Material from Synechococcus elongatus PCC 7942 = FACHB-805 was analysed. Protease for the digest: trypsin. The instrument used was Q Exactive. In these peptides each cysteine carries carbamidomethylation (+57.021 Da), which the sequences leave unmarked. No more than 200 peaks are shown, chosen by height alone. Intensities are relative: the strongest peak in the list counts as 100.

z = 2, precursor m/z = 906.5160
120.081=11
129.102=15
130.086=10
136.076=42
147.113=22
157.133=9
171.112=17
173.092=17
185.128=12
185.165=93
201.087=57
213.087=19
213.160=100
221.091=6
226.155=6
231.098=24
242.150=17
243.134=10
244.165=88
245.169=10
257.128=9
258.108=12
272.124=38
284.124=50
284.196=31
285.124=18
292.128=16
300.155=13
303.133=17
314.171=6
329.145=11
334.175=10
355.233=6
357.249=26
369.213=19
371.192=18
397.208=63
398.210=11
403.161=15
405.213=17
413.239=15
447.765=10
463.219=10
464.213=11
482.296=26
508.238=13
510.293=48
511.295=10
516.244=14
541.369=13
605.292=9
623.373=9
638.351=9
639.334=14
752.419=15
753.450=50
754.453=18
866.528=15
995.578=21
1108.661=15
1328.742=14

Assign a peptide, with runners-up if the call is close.
LVAEAGYIQ(deam)LPDALLPK
Confidence in the match: 99%

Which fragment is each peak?
129.10  y1-H2O
130.09  y1-NH3
136.08  imm. Y
147.11  y1
157.13  internal AL-CO
171.11  internal VA
173.09  internal AE-CO
185.13  internal AL
185.17  a2
201.09  internal AE
213.09  internal PD
213.16  b2
221.09  internal GY
226.16  y2-H2O
243.13  internal IQ(deam)
244.17  y2
245.17  y2 isotope
258.11  internal EAG
272.12  internal AEA
284.12  internal PDA
284.20  b3
285.12  internal PDA isotope
292.13  internal AGY
300.16  internal VAE
329.15  internal AEAG
334.18  internal GYI
357.25  y3
371.19  internal VAEA
397.21  internal LPDA
398.21  internal LPDA isotope
405.21  internal AGYI
413.24  b4
463.22  internal GYIQ(deam)
510.29  internal PDALL
511.30  internal PDALL isotope
541.37  y5
753.45  y7
754.45  y7 isotope
866.53  y8
995.58  y9
1108.66  y10
1328.74  y12

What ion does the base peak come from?
Identity of m/z 213.160: b2 - the first 2 residues (LV), charge 1+.

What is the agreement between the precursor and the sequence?
m/z (calc) = 906.5113; error = +5.2 ppm.

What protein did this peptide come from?
Phosphate-binding protein (Synpcc7942_2444, Q31KE5), residues 293 to 309.

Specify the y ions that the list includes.
y1, y2, y3, y5, y7, y8, y9, y10 and y12.